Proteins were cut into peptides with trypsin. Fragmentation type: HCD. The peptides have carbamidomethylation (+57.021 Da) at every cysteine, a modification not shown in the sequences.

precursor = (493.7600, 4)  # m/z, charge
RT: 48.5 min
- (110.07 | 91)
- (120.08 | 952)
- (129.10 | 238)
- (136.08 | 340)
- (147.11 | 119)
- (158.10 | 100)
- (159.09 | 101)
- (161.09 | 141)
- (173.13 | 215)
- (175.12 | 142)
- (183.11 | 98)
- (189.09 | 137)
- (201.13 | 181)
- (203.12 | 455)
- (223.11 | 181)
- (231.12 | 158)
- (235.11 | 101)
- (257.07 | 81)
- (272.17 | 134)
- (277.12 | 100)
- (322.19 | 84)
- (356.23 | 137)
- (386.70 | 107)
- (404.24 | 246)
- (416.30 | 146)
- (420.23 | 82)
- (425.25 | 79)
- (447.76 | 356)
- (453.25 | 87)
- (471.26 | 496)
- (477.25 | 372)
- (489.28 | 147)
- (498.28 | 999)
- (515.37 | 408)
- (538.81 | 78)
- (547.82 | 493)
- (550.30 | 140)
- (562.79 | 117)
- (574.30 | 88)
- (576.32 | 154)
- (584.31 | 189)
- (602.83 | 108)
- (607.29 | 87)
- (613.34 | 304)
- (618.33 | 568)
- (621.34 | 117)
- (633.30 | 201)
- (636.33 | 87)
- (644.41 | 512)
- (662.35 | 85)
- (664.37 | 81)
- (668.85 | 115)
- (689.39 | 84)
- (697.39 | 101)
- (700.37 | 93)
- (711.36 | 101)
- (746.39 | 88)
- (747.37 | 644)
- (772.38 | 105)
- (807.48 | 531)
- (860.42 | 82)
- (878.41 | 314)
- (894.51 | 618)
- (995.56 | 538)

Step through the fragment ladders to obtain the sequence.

Precursor m/z 493.7600, charge 4+, neutral mass 1971.011 Da.

y ladder as read from the C-terminus, with water plus a proton (19.018) as the base:
y1 147.11: +128.09 = K
y3 416.30: +269.19 = maybe L/I + R; order not shown
y4 515.37: +99.07 = V
y5 644.41: +129.04 = E
y6 807.48: +163.07 = Y
y7 894.51: +87.03 = S
y8 995.56: +101.05 = T
MH+ - last y ion: 976.46 = a gap that this step does not resolve

Series: b; read from: N-terminus; start: a proton (1.007):
b(n) 356.23: +355.22 = a gap that this step does not resolve
b(n) 471.26: +115.03 = D
b(n) 618.33: +147.07 = F
b(n) 747.37: +129.04 = E
b(n) 878.41: +131.04 = M

Given the precursor mass, the b ion at 878.41 and the y ion at 995.56 break bonds that are 99.06 apart: V

Reading, N- to C-terminus: <355.22>DFEMVTSYEV<269.19>K (unresolved stretches are given as masses).

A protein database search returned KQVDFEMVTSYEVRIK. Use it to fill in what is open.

The gap of 355.22 is KQV, calculated 355.222.
The gap of 269.19 is RI, calculated 269.185.
The peptide's calculated mass is 1971.014 Da.

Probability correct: 90%
Explained peaks: y8 2+ at 498.28 | Imm-F at 120.08 | b6 at 747.37 | y7 at 894.51 | b5 at 618.33 | y8 at 995.56 | y6 at 807.48 | y5 at 644.41 | b4 at 471.26 | y9 2+ at 547.82 | internal-MV-CO at 203.12 | y4 at 515.37 | y7 2+ at 447.76 | Imm-Y at 136.08 | b7 at 878.41 | y10 2+ at 613.34 | y6 2+ at 404.24 | y1-H2O at 129.10 | internal-VT-CO at 173.13 | internal-VT at 201.13 | internal-MV at 231.12 | y8-H2O 2+ at 489.28 | y3 at 416.30 | internal-TS-CO at 161.09 | b3 at 356.23 | internal-TS at 189.09 | y1 at 147.11 | y11-H2O 2+ at 668.85 | internal-FE at 277.12 | internal-VT-H2O at 183.11 | b4-H2O at 453.25 | y9-H2O 2+ at 538.81